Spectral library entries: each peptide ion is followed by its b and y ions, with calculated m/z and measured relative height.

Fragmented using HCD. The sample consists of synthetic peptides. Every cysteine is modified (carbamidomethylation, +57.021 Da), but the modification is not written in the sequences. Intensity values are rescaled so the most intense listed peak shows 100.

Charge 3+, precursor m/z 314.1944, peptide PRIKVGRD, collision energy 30
m/z 127.584; intensity 1.0; id b2^2,
m/z 223.622; intensity 4.0; id y4^2,
m/z 248.174; intensity 17.0; id b4^2,
m/z 254.161; intensity 78.0; id b2,
m/z 287.669; intensity 2.0; id y5^2,
m/z 290.146; intensity 2.0; id y2,
m/z 297.708; intensity 12.0; id b5^2,
m/z 347.167; intensity 100.0; id y3,
m/z 367.245; intensity 10.0; id b3,
m/z 422.262; intensity 14.0; id y7^2,
m/z 446.236; intensity 77.0; id y4,
m/z 495.340; intensity 32.0; id b4,
m/z 574.331; intensity 7.0; id y5,
m/z 687.415; intensity 2.0; id y6

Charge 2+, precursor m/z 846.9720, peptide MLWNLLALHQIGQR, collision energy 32
m/z 175.119; intensity 17.0; id y1,
m/z 245.132; intensity 18.0; id b2,
m/z 303.178; intensity 2.0; id y2,
m/z 360.199; intensity 24.0; id y3,
m/z 431.211; intensity 15.0; id b3,
m/z 461.764; intensity 3.0; id y8^2,
m/z 473.283; intensity 19.0; id y4,
m/z 518.307; intensity 5.0; id y9^2,
m/z 545.254; intensity 24.0; id b4,
m/z 574.849; intensity 5.0; id y10^2,
m/z 601.342; intensity 28.0; id y5,
m/z 631.870; intensity 10.0; id y11^2,
m/z 658.338; intensity 19.0; id b5,
m/z 724.910; intensity 29.0; id y12^2,
m/z 738.401; intensity 67.0; id y6,
m/z 771.422; intensity 5.0; id b6,
m/z 781.452; intensity 6.0; id y13^2,
m/z 842.459; intensity 6.0; id b7,
m/z 851.485; intensity 52.0; id y7,
m/z 922.522; intensity 100.0; id y8,
m/z 955.543; intensity 2.0; id b8,
m/z 1035.606; intensity 89.0; id y9,
m/z 1092.602; intensity 4.0; id b9,
m/z 1148.690; intensity 26.0; id y10,
m/z 1220.661; intensity 5.0; id b10,
m/z 1262.733; intensity 33.0; id y11,
m/z 1333.745; intensity 3.0; id b11,
m/z 1448.812; intensity 12.0; id y12

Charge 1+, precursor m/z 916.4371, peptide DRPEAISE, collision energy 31
m/z 272.135; intensity 30.0; id b2,
m/z 498.231; intensity 26.0; id b4,
m/z 569.268; intensity 7.0; id b5,
m/z 645.309; intensity 21.0; id y6,
m/z 682.352; intensity 9.0; id b6,
m/z 769.384; intensity 7.0; id b7,
m/z 801.410; intensity 100.0; id y7